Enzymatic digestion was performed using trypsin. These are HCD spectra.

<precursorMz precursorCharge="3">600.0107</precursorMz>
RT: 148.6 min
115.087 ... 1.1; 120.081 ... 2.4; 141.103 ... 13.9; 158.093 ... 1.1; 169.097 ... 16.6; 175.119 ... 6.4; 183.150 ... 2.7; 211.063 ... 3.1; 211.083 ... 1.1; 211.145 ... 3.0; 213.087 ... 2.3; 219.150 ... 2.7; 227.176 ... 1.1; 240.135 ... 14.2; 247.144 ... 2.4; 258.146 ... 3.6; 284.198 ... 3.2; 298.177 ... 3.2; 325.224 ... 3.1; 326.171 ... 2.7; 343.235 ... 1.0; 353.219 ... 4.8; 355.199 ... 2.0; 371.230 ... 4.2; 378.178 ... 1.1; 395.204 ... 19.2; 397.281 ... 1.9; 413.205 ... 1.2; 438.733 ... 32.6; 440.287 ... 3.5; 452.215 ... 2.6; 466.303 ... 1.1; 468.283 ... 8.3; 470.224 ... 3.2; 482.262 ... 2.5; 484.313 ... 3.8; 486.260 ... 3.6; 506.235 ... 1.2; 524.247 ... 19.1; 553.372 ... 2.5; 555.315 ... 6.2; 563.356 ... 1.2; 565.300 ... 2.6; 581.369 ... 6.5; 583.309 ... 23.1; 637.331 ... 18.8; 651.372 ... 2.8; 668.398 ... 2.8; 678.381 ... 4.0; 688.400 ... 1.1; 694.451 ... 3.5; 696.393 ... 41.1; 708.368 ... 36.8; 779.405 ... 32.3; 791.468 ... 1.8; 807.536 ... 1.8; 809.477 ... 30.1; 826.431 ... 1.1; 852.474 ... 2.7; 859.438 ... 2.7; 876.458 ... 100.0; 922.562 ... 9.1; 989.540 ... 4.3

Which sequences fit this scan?
DPLSGLLLLPAALEGYR
Estimated confidence: 99%

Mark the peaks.
141.103 -> internal-PA-CO, 158.093 -> y1-NH3, 169.097 -> internal-PA, 175.119 -> y1, 183.150 -> internal-PL-CO, 211.145 -> internal-PL, 213.087 -> b2, 227.176 -> internal-LL, 240.135 -> internal-PAA, 258.146 -> internal-LSG, 284.198 -> internal-GLL, 298.177 -> a3, 326.171 -> b3, 353.219 -> internal-LPAA, 355.199 -> internal-PLSG, 371.230 -> internal-LSGL, 378.178 -> y3-NH3, 395.204 -> y3, 397.281 -> internal-GLLL, 413.205 -> b4, 438.733 -> y8++, 452.215 -> b5-H2O, 468.283 -> internal-PLSGL, 470.224 -> b5, 482.262 -> internal-PAALE, 506.235 -> y4-H2O, 524.247 -> y4, 555.315 -> a6, 565.300 -> b6-H2O, 581.369 -> internal-PLSGLL, 583.309 -> b6, 637.331 -> y5, 668.398 -> a7, 678.381 -> b7-H2O, 696.393 -> b7, 708.368 -> y6, 779.405 -> y7, 791.468 -> b8-H2O, 809.477 -> b8, 859.438 -> y8-NH3, 876.458 -> y8, 922.562 -> b9, 989.540 -> y9

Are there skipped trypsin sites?
There are none.

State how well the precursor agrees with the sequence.
The theoretical value, m/z 600.0085, yields a relative error of +3.7 ppm.